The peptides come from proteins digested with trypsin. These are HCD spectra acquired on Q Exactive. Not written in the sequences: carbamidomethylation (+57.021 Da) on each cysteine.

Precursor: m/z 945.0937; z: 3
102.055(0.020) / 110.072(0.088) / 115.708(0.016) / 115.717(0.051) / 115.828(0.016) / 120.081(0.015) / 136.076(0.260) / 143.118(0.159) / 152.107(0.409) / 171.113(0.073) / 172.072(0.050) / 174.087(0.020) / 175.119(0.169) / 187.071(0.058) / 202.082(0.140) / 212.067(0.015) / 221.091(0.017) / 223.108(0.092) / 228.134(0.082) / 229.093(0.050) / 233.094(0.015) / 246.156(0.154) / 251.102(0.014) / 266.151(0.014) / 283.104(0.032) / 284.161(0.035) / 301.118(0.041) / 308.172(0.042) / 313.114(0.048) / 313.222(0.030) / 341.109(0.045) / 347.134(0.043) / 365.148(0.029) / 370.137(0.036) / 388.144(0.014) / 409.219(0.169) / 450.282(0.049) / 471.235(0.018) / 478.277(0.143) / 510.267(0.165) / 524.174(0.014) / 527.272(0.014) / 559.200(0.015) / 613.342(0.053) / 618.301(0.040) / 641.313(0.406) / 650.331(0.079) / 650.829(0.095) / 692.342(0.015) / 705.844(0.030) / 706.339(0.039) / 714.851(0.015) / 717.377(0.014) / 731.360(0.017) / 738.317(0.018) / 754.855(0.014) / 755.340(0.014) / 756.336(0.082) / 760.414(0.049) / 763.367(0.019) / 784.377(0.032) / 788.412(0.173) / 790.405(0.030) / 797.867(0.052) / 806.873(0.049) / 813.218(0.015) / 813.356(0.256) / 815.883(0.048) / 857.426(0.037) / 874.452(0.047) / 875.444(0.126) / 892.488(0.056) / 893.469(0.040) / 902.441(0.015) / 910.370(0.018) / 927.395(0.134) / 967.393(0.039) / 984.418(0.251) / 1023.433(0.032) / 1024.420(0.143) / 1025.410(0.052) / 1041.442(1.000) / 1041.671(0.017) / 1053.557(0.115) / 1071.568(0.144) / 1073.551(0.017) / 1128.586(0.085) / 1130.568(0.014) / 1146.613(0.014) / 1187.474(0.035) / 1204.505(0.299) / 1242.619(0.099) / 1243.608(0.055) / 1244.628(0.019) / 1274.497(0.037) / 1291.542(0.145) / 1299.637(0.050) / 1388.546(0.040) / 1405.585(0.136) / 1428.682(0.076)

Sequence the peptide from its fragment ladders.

The precursor's neutral mass is 2832.259 Da, given m/z 945.0937 and charge 3+.

From the C-terminus, the y series, with water plus one proton (19.018) as its origin:
y1 175.119: +156.101 = R
y2 246.156: +71.037 = A
y3 409.219: +163.063 = Y
y4 510.267: +101.048 = T
y5 641.313: +131.046 = M
y6 756.336: +115.023 = D
y7 813.356: +57.020 = G
y8 927.395: +114.039 = N
y9 984.418: +57.023 = G
y10 1041.442: +57.024 = G
y11 1204.505: +163.063 = Y
y12 1291.542: +87.037 = S
y13 1405.585: +114.043 = N
From the final y ion to the full peptide (MH+): 1427.68 = unidentified residues

Here is the b series, read from the N-terminus and starting from a proton (1.007):
b2 171.113: +170.106 = a gap that fits A + V, or G + L/I (order open)
b3 228.134: +57.021 = G
b5 478.277: +250.143 = a gap that fits H + L/I (order open)
b7 788.412: +310.135 = a gap that fits F + Y (order open)
b8 875.444: +87.032 = S
b ion 1071.568: +196.124 = a gap that fits P + V (order open)
b ion 1128.586: +57.018 = G
b ion 1242.619: +114.033 = N
b ion 1299.637: +57.018 = G
b ion 1428.682: +129.045 = E

Combined: [170.106 Da]G[250.143 Da][310.135 Da]S[196.124 Da]GNGENSYGGNGDMTYAR. These steps give only the mass of each gap.

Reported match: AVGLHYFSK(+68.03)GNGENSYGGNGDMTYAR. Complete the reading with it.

- AV: calculated 170.106, observed 170.106
- LH: calculated 250.143, observed 250.143
- YF: calculated 310.132, observed 310.135
- K(+68.03): calculated 196.121, observed 196.124
Calculated mass 2832.256 Da; observed 2832.259 Da.

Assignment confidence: confident
Peak annotations: [(175.119, "y1"), (246.156, "y2"), (409.219, "y3"), (510.267, "y4"), (641.313, "y5"), (756.336, "y6"), (813.356, "y7"), (927.395, "y8"), (984.418, "y9"), (1041.442, "y10"), (1204.505, "y11"), (1291.542, "y12"), (1405.585, "y13"), (1023.433, "y19(2+)"), (171.113, "b2"), (228.134, "b3"), (478.277, "b5"), (788.412, "b7"), (875.444, "b8"), (1071.568, "b9"), (1128.586, "b10"), (1242.619, "b11"), (1299.637, "b12"), (650.331, "b12(2+)"), (1428.682, "b13"), (714.851, "b13(2+)"), (738.317, "y6-H2O"), (910.370, "y8-NH3"), (967.393, "y9-NH3"), (1024.420, "y10-NH3"), (1187.474, "y11-NH3"), (1274.497, "y12-NH3"), (1388.546, "y13-NH3"), (857.426, "b8-H2O"), (1053.557, "b9-H2O"), (527.272, "b9-H2O(2+)"), (705.844, "b13-H2O(2+)"), (706.339, "b13-NH3(2+)"), (763.367, "b14-NH3(2+)"), (806.873, "b15-NH3(2+)"), (143.118, "a2"), (450.282, "a5"), (760.414, "a7"), (172.072, "int. GN"), (174.087, "int. NS-CO"), (187.071, "int. GE"), (202.082, "int. NS"), (221.091, "int. YG"), (223.108, "int. SY-CO"), (229.093, "int. GNG"), (233.094, "int. MT"), (251.102, "int. SY"), (266.151, "int. SK(+68.03)-H2O"), (284.161, "int. SK(+68.03)"), (308.172, "int. GLH"), (347.134, "int. NSY-H2O"), (365.148, "int. NSY"), (388.144, "int. GENS"), (471.235, "int. GLHY"), (102.055, "immonium E"), (110.072, "immonium H"), (120.081, "immonium F"), (136.076, "immonium Y"), (650.829, "b12(2+) iso1")]